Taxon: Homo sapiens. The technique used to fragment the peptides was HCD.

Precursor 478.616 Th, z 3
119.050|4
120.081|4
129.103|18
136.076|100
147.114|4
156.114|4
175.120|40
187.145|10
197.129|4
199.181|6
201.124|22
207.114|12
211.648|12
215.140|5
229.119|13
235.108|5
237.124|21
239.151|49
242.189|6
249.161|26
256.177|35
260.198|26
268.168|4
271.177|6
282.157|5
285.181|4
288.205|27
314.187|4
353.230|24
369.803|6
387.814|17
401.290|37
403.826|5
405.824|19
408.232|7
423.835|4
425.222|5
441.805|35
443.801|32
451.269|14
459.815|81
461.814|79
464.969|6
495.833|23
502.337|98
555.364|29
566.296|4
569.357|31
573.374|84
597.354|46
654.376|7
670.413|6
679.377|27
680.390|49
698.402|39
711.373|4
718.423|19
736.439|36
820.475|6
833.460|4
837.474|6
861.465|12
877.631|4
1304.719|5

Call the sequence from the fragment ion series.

The precursor at m/z 478.616 with charge 3+ has a neutral mass of 1432.826 Da.

y ladder (C-terminus first), start = water + proton (19.018):
y1 175.120: +156.102 = R
y2 288.205: +113.085 = L/I
y3 401.290: +113.085 = L/I
y4 502.337: +101.047 = T
y5 573.374: +71.037 = A
y6 736.439: +163.065 = Y
Final y -> MH+: 697.39 = a gap, not read here

From the N-terminus, the b series, with one proton (1.007) as its origin:
b2 256.177: +255.170 = a mass that would fit R + V
b3 353.230: +97.053 = P
b5 597.354: +244.124 = a mass that would fit F + P, or L/I + M
b6 698.402: +101.048 = T
b7 861.465: +163.063 = Y

Partial sequence: {255.170}P{244.124}TYATLLR. L is written for L/I.

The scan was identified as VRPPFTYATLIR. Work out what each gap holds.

- VR: calculated 255.170, observed 255.170
- PF: calculated 244.121, observed 244.124
The peptide's calculated mass is 1432.819 Da.

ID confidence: almost certain, 99%
Interpreted peaks: 120.081 is Imm-F, 136.076 is Imm-Y, 175.120 is y(1), 187.145 is internal TL-CO, 197.129 is internal TL-H2O, 207.114 is internal YA-CO, 215.140 is internal TL, 235.108 is internal YA, 239.151 is b(2)-NH3, 256.177 is b(2), 271.177 is y(2)-NH3, 288.205 is y(2), 353.230 is b(3), 401.290 is y(3), 502.337 is y(4), 555.364 is y(5)-H2O, 569.357 is a(5), 573.374 is y(5), 597.354 is b(5), 680.390 is b(6)-H2O, 698.402 is b(6), 718.423 is y(6)-H2O, 736.439 is y(6), 861.465 is b(7)